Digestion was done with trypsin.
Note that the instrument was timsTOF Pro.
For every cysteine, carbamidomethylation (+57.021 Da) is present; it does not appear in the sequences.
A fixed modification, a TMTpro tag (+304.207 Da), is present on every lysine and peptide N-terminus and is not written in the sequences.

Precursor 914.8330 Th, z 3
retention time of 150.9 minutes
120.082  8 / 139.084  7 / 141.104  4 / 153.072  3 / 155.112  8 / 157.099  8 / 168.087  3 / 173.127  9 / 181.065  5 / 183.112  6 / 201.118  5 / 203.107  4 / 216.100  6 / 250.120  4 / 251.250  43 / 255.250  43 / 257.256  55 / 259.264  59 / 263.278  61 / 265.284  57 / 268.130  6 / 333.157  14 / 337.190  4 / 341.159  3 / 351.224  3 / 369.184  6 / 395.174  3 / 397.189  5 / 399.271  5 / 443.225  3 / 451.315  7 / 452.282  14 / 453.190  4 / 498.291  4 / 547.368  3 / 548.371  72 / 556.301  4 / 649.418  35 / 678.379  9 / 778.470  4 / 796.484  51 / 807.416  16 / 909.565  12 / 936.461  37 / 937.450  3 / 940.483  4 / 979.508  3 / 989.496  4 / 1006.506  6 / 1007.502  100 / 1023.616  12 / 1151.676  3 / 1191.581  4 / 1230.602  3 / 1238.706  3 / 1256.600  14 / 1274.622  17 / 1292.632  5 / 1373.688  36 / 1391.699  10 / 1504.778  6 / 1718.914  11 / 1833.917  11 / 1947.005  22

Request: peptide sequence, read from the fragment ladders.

The precursor is at m/z 914.8330, its charge is 3+, and its neutral mass is 2741.477 Da.

y-ion ladder, read starting at the C-terminus, from H2O plus a proton (19.018):
y1 451.315: +432.297 = K(+304.21)
y2 548.371: +97.056 = P
y3 649.418: +101.047 = T
y4 796.484: +147.066 = F
y5 909.565: +113.081 = L/I
y6 1023.616: +114.051 = N
y7 1151.676: +128.060 = Q
y8 1238.706: +87.030 = S
Step from the last y ion to MH+: 1503.78 = unidentified residues

b series read N-terminus first; origin at a proton (1.007):
b1 452.282: +451.275 = F with the terminal +304.21
b3 678.379: +226.097 = a gap that fits E + P (order open)
b4 807.416: +129.037 = E
b5 936.461: +129.045 = E
b6 1007.502: +71.041 = A
b8 1191.581: +184.079 = a gap that fits P + S (order open)
b9 1292.632: +101.051 = T
b10 1391.699: +99.067 = V
b11 1504.778: +113.079 = L/I
b ion 1833.917: +329.139 = unidentified residues
b ion 1947.005: +113.088 = L/I

That gives F[gap 226.097]EEA[gap 184.079]TVLSQNLFTPK; these steps do not settle the rest. Each L may be isoleucine.

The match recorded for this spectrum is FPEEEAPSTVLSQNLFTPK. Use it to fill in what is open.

226.097 = PE (calculated 226.095)
184.079 = PS (calculated 184.085)
Whole peptide: calculated 2741.477 Da, measured 2741.477.

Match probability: 99%
Interpreted peaks: 451.315 [y1], 548.371 [y2], 649.418 [y3], 796.484 [y4], 909.565 [y5], 1023.616 [y6], 1151.676 [y7], 1238.706 [y8], 452.282 [b1], 678.379 [b3], 807.416 [b4], 936.461 [b5], 1007.502 [b6], 1191.581 [b8], 1292.632 [b9], 1391.699 [b10], 1504.778 [b11], 1833.917 [b14], 1947.005 [b15], 778.470 [y4-H2O], 989.496 [b6-H2O], 1274.622 [b9-H2O], 1373.688 [b10-H2O], 979.508 [a6], 443.225 [internal LSQN], 498.291 [internal PSTVL], 120.082 [F immonium]